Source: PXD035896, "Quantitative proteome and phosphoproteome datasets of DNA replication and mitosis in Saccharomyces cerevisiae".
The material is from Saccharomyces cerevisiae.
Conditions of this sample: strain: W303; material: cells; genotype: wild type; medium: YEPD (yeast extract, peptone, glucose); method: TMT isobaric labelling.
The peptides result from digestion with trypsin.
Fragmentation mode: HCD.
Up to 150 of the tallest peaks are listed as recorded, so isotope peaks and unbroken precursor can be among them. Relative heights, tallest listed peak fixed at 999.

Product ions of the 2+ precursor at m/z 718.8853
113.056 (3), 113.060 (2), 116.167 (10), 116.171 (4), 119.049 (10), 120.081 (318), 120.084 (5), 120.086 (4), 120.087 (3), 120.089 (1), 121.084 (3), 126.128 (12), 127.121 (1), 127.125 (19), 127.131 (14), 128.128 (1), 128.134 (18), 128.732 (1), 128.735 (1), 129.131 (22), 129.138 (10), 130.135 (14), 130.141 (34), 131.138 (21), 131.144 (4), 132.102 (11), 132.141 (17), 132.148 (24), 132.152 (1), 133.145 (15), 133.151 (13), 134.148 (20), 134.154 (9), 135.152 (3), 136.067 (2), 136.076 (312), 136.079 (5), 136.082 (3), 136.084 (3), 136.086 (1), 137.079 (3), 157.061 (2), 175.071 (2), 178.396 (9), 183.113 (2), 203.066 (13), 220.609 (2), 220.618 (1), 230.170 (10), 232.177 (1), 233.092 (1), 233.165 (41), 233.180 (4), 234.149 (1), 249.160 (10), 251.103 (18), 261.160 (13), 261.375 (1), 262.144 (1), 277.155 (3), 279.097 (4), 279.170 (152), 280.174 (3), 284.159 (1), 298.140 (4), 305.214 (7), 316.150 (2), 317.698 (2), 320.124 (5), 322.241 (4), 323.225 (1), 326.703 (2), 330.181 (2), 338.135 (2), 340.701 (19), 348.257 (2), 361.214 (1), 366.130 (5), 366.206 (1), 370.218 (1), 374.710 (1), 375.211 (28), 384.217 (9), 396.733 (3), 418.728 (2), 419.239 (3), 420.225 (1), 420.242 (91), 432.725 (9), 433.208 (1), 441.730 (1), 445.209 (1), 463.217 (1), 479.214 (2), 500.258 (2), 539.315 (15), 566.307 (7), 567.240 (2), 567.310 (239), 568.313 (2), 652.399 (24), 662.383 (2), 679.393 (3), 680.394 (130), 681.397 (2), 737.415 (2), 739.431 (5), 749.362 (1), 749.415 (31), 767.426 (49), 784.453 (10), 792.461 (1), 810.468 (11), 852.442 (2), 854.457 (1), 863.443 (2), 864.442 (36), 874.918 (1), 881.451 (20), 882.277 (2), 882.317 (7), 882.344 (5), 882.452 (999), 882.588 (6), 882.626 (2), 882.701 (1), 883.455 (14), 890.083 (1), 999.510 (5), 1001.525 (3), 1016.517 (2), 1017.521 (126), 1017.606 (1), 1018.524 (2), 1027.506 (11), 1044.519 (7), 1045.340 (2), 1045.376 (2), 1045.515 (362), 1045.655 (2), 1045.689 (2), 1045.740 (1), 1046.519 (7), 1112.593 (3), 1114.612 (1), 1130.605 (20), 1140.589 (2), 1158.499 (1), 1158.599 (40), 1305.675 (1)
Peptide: (tmtpro)-DFLSDYIFL (confidence 0.99)
Modifications: a TMTpro tag on the N-terminus
Calculated mass: 1435.7560 Da
Share of listed intensity explained: 90%
Bonds covered: 8 of 8
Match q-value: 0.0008
Organism: Saccharomyces cerevisiae
Neutral mass: 1435.756 Da
Specificity: one end was not made by the enzyme
Order not shown by the fragments: none
Peak assignments: 279.170 y2, 1017.521 y8, 420.242 b1, 567.310 b2, 680.394 b3, 767.426 b4, 882.452 b5, 1045.515 b6, 1158.599 b7, 1305.675 b8, 261.160 y2-H2O, 852.442 y7-H2O, 999.510 y8-H2O, 662.383 b3-H2O, 749.415 b4-H2O, 864.442 b5-H2O, 1027.506 b6-H2O, 1140.589 b7-H2O, 539.315 a2, 652.399 a3, 739.431 a4, 854.457 a5, 1130.605 a7, 175.071 internal-SD-CO, 203.066 internal-SD, 249.160 internal-YI-CO, 251.103 internal-DY-CO, 277.155 internal-YI, 279.097 internal-DY, 298.140 internal-LSD-H2O, 316.150 internal-LSD, 366.130 internal-SDY, 463.217 internal-FLSD, 479.214 internal-LSDY, 120.081 immonium F, 136.076 immonium Y, 305.214 whole tag, 126.128 reporter ion, 127.121 reporter ion, 127.125 reporter ion, 127.131 reporter ion, 128.128 reporter ion, 128.134 reporter ion, 129.131 reporter ion, 129.138 reporter ion, 130.135 reporter ion, 130.141 reporter ion, 131.138 reporter ion, 131.144 reporter ion, 132.141 reporter ion, 132.148 reporter ion, 132.152 reporter ion, 133.145 reporter ion, 133.151 reporter ion, 134.148 reporter ion, 134.154 reporter ion, 135.152 reporter ion, 280.174 y2+i, 568.313 b2+i, 681.397 b3+i, 1018.524 y8+i